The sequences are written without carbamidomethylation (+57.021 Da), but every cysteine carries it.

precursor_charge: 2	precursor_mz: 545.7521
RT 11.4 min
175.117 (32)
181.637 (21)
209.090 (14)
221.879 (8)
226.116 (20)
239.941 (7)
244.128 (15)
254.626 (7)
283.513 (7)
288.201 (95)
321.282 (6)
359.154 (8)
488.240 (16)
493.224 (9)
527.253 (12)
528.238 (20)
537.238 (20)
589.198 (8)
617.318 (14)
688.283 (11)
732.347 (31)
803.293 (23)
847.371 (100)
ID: DKDDDVDLR - 0.99
Chemical formula: C43H71N13O20 | Calculated monoisotopic mass: 1089.4938 Da | Precursor mass error: -3.8 ppm | Explained intensity: 78% | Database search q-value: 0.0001 | Protein match: Uncharacterized protein YGR237C (YGR237C, P50089) | Protein positions: 329-337 | Residues the ladder does not order: none
Annotation: y1 = 175.117, b2-H2O = 226.116, b2 = 244.128, y2 = 288.201, b3 = 359.154, y8++ = 488.240, prec-NH3++ = 537.238, b5 = 589.198, y5 = 617.318, b6 = 688.283, y6 = 732.347, b7 = 803.293, y7 = 847.371

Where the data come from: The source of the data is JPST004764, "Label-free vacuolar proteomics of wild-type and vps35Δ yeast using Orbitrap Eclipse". Material from Saccharomyces cerevisiae was analysed. Experimental condition: strain: BY4741; material: isolated vacuoles; genotype: vps35 deletion; time: stationary phase. Proteins were proteolysed with trypsin. Fragment spectra were generated by HCD and measured on Orbitrap Eclipse.